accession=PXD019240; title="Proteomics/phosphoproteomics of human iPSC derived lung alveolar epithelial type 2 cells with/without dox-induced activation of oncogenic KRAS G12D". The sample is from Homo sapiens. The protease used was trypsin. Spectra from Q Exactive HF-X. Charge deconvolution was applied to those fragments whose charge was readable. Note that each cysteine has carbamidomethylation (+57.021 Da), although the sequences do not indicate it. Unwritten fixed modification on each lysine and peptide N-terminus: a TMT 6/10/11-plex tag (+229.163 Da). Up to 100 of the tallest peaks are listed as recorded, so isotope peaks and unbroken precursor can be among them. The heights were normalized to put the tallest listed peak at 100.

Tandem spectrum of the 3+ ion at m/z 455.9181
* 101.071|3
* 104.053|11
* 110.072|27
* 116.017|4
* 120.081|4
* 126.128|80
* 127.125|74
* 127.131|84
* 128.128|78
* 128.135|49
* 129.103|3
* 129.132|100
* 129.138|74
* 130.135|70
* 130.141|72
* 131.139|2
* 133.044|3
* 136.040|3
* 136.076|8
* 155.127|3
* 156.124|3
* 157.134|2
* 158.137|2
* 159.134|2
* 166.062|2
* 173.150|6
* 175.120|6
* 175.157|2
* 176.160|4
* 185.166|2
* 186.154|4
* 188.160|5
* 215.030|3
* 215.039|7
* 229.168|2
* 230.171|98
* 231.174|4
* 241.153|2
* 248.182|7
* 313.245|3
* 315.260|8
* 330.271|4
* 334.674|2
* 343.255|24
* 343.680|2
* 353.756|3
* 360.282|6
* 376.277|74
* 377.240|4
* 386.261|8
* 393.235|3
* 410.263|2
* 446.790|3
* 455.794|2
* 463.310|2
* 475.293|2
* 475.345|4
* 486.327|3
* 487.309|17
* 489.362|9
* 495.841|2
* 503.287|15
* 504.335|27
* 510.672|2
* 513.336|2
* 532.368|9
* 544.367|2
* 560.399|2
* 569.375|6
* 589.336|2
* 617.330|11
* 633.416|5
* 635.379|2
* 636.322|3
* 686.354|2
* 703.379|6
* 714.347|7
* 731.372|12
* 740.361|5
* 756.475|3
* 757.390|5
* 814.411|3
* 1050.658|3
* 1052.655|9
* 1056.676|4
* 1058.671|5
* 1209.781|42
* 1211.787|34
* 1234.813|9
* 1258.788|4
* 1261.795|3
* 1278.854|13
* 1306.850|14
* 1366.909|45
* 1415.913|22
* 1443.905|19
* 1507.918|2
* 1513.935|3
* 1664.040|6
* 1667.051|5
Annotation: 376.28 y_1, 504.34 y_2, 635.38 y_3, 343.26 b_1, 503.29 b_2, 617.33 b_3, 731.37 b_4, 486.33 y_2-H2O, 487.31 y_2-NH3, 714.35 b_4-NH3, 315.26 a_1, 475.29 a_2, 589.34 a_3, 703.38 a_4, 101.07 immonium Q, 104.05 immonium M, 133.04 immonium C(cam), 230.17 intact tag, 126.13 reporter, 127.13 reporter, 127.13 reporter, 128.13 reporter, 128.14 reporter, 129.13 reporter, 129.14 reporter, 130.14 reporter, 130.14 reporter, 131.14 reporter, 231.17 intact tag iso1
Proposed peptide: LCNNMQK, 0.98
Formula: C51[13C]8H102N14[15N]2O16S2
Calculated mass: 1364.7310 Da
Precursor error: +1.1 ppm
Matched intensity: 69%
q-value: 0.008
Protein match: Spliceosome associated factor 3, U4/U6 recycling protein (SART3, Q15020)
Residues: 485-491
Neutral mass: 1364.732 Da